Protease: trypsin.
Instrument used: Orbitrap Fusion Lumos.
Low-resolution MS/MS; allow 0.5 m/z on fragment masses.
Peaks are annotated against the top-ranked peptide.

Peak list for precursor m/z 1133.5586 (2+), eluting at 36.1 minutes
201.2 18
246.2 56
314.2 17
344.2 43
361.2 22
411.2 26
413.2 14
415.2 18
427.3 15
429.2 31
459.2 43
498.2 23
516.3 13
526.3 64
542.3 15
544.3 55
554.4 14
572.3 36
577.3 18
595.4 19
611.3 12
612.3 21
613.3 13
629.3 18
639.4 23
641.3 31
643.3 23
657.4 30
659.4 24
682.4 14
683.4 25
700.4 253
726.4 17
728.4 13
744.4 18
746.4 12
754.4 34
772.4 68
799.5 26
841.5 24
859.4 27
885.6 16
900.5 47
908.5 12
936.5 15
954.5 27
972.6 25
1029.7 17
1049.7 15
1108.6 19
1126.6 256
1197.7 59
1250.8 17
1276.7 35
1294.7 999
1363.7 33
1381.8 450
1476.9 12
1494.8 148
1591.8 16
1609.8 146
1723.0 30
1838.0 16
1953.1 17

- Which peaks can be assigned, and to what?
  y2 246.2; b3 314.2; y3-17 344.2; y3 361.2; b4-18 411.2; b4 429.2; b5-18 526.3; b5 544.3; b6-18 639.4; b6 657.4; y6-17 683.4; y6 700.4; b7-18 754.4; b7 772.4; y7 799.5; y8 900.5; b9-18 954.5; b9 972.6; y9 1029.7; y10-18 1108.6; y10 1126.6; y11 1197.7; y12-18 1276.7; y12 1294.7; y13-18 1363.7; y13 1381.8; y14 1494.8; y15-18 1591.8; y15 1609.8; y16 1723.0

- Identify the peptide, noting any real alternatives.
  EAIDDLDLSPAPETVPLEDAR, probability 99%

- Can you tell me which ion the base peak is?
  What appears at m/z 1294.7 is y12, namely the last 12 residues (PAPETVPLEDAR), charge 1+.

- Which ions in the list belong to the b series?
  b3, b4, b5, b6, b7 and b9.

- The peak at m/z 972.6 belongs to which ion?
  The ion observed at m/z 972.6 is b9. It represents the first 9 residues (EAIDDLDLS), charge 1+.

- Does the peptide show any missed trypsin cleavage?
  Zero.